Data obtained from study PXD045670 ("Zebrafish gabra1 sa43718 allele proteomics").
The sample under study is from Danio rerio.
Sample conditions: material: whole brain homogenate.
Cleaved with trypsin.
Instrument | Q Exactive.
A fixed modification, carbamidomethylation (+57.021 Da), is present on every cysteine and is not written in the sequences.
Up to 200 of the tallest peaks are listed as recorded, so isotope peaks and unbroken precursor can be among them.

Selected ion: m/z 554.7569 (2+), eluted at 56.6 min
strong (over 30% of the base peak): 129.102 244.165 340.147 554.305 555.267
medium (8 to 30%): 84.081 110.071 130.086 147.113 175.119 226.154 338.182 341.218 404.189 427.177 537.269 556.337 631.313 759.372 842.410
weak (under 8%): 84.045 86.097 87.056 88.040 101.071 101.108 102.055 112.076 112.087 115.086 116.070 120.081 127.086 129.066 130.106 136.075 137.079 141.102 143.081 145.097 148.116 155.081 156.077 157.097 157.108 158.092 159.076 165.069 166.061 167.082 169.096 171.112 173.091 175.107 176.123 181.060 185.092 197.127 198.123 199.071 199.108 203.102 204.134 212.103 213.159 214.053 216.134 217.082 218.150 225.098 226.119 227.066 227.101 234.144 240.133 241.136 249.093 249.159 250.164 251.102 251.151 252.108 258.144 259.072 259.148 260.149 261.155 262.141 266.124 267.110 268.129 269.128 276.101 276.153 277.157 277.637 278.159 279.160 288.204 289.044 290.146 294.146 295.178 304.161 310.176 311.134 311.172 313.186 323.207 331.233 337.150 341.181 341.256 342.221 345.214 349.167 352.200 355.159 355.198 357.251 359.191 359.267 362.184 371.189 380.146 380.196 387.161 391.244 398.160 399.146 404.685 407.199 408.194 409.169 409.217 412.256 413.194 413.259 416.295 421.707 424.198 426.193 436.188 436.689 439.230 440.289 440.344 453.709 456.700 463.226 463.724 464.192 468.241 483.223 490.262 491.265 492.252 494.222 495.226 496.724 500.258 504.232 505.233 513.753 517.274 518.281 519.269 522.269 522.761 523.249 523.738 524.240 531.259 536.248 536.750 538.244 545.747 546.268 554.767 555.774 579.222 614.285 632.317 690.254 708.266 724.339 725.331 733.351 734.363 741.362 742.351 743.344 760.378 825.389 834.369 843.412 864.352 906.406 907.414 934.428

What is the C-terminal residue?
Arginine, symbol R.

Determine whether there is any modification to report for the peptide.
Yes; oxidation on M3.

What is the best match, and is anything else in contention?
- TTM[+15.9949]QNLNDR (99%)

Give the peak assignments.
y1 (175.119), y6 (759.372), y5 (631.313), y7-CH4SO (842.410), y3 (404.189), y6-H2O++ (371.189), y6-NH3 (742.351), immonium Q-NH3 (84.045), a2 (175.107), y4 (517.274), b2-H2O (185.092), y7 (906.406), immonium L/I (86.097), b2 (203.102), y5 M+1 (632.317), y6 M+1 (760.378), immonium Q (101.071), y7++ (453.709), y7-CH4SO M+1 (843.412), y1-NH3 (158.092), y6-H2O (741.362), immonium R-NH3 (112.087), y2 (290.146), y7-CH4SO++ (421.707), precursor-CH4SO++ (522.761), y3-NH3 (387.161), y5-NH3 (614.285), immonium D (88.040), y1-H2O (157.108), immonium N (87.056), y7 M+1 (907.414), y4 M+1 (518.281), y1 M+1 (176.123), y8++ (504.232), y6++ (380.196), precursor-H2O++ (545.747)

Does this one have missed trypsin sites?
Missed sites: 0.

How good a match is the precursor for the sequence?
By calculation the m/z is 554.7562, which means an error of +1.2 ppm.